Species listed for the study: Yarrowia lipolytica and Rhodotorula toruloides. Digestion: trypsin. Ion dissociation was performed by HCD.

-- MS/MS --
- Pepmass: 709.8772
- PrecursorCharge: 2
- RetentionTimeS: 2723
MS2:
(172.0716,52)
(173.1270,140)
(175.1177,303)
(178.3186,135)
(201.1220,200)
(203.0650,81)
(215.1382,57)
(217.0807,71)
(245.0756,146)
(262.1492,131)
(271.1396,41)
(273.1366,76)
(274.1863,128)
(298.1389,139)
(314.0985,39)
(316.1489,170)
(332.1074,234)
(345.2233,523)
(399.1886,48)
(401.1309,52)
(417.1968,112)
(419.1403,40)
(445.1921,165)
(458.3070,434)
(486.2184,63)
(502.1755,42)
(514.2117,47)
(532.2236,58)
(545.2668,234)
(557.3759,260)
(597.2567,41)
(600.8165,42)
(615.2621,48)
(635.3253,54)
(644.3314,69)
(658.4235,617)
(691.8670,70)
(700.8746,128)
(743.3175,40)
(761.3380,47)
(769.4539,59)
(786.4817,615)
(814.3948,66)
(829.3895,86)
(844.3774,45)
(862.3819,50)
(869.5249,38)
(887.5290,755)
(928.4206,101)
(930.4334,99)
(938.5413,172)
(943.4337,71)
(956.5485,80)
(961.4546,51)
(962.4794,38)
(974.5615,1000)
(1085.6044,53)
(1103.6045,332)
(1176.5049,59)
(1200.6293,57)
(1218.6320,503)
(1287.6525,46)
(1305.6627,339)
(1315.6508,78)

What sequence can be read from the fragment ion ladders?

The 2+ precursor ion, m/z 709.8772, has neutral mass 1417.740 Da.

Reading from the C-terminal end, the y series starts at water plus a proton (19.018):
y1 175.1177: +156.0999 = R
y2 274.1863: +99.0686 = V
y3 345.2233: +71.0370 = A
y4 458.3070: +113.0837 = L/I
y5 557.3759: +99.0689 = V
y6 658.4235: +101.0476 = T
y7 786.4817: +128.0582 = Q
y8 887.5290: +101.0473 = T
y9 974.5615: +87.0325 = S
y10 1103.6045: +129.0430 = E
y11 1218.6320: +115.0275 = D
y12 1305.6627: +87.0307 = S
The whole peptide (MH+) lies 113.08 above the last y ion, matching L/I

b ladder, read from the N-terminal end, beginning with a proton (1.007):
b2 201.1220: +200.1147 = a gap that may be L/I + S, or T + V (this step gives no order)
b3 316.1489: +115.0269 = D
b4 445.1921: +129.0432 = E
b5 532.2236: +87.0315 = S
b 862.3819: +330.1583 = a gap of unknown composition
b 961.4546: +99.0727 = V

With a calculated mass of 1417.741 Da, LSDESTQTVIAVR is the matched peptide. The steps do not tell L from I, so the letters chosen there are not shown by the ladders.

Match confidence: 0.99
Annotation:
175.1177	y1
274.1863	y2
345.2233	y3
458.3070	y4
557.3759	y5
658.4235	y6
786.4817	y7
887.5290	y8
974.5615	y9
1103.6045	y10
1218.6320	y11
1305.6627	y12
201.1220	b2
316.1489	b3
445.1921	b4
532.2236	b5
862.3819	b8
961.4546	b9
769.4539	y7-NH3
869.5249	y8-H2O
956.5485	y9-H2O
1200.6293	y11-H2O
600.8165	y11-H2O++
1287.6525	y12-H2O
644.3314	y12-H2O++
298.1389	b3-H2O
514.2117	b5-H2O
615.2621	b6-H2O
743.3175	b7-H2O
943.4337	b9-H2O
173.1270	a2
417.1968	a4
700.8746	precursor-H2O++
203.0650	internal SD
217.0807	internal ES
245.0756	internal DE
314.0985	internal SDE-H2O
332.1074	internal SDE
419.1403	internal SDES